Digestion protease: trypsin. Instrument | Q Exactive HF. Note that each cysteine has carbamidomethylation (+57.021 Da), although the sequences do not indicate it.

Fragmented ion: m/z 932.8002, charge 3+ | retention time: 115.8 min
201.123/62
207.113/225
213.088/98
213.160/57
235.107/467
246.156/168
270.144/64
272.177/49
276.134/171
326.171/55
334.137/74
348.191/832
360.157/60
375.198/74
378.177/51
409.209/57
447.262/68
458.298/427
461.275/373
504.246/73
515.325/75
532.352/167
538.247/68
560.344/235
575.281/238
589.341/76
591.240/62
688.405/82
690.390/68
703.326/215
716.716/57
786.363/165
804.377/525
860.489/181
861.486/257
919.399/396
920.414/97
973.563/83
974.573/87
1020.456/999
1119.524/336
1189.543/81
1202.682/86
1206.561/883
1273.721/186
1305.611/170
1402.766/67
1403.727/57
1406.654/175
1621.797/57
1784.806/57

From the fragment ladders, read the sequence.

With a charge of 3+, the precursor at m/z 932.8002 amounts to 2795.379 Da as a neutral molecule.

y-ion ladder, read starting at the C-terminus, from H2O plus a proton (19.018):
y2 246.156: +227.138 = possibly A + R, or L/I + N, or Q + V (order not shown)
y3 375.198: +129.042 = E
y4 504.246: +129.048 = E
y5 575.281: +71.035 = A
y6 703.326: +128.045 = Q
y7 804.377: +101.051 = T
y8 919.399: +115.022 = D
y9 1020.456: +101.057 = T
y10 1119.524: +99.068 = V
y11 1206.561: +87.037 = S
y12 1305.611: +99.050 = V
y13 1406.654: +101.043 = T
End of the y ladder to MH+: 1389.73 = a gap, not read here

Here is the b series, read from the N-terminus and starting from a proton (1.007):
b2 235.107: +234.100 = possibly A + Y, or F + S, or H + P (order not shown)
b3 348.191: +113.084 = L/I
b4 461.275: +113.084 = L/I
b5 560.344: +99.069 = V
b6 688.405: +128.061 = Q

Across the two ladders, b 688.405 to the complement of y 1406.654: 702.33 = a gap, not read here

What the steps support is [gap 234.100]LLVQ[gap 702.33]TVSVTDTQAEE[gap 227.138]; they leave the rest open. Mass does not tell L from I, so L stands for either.

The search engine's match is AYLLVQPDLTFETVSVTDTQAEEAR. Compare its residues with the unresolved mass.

- AY: calculated 234.100, observed 234.100
- PDLTFE: calculated 702.322, observed 702.33
- AR: calculated 227.138, observed 227.138
Total: 2795.387 Da calculated, 2795.379 Da from the precursor.

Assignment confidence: secure
Peak identities: 1020.456 [y_9+], 1206.561 [y_11+], 348.191 [b_3+], 804.377 [y_7+], 235.107 [b_2+], 919.399 [y_8+], 461.275 [b_4+], 1119.524 [y_10+], 575.281 [y_5+], 560.344 [b_5+], 207.113 [a_2+], 703.326 [y_6+], 1406.654 [y_13+], 1305.611 [y_12+], 246.156 [y_2+], 532.352 [a_5+], 786.363 [y_7-H2O+], 213.088 [int PD], 688.405 [b_6+], 1189.543 [y_11-NH3+], 375.198 [y_3+], 504.246 [y_4+], 201.123 [int TV], 213.160 [int LV], 326.171 [int PDL]
Further peaks fit a co-eluting peptide: DAFQEADIIGITMPITK (2+), giving 334.137 [b_3+], 458.298 [y_4+], 589.341 [y_5+], 591.240 [b_5+], 860.489 [y_8+]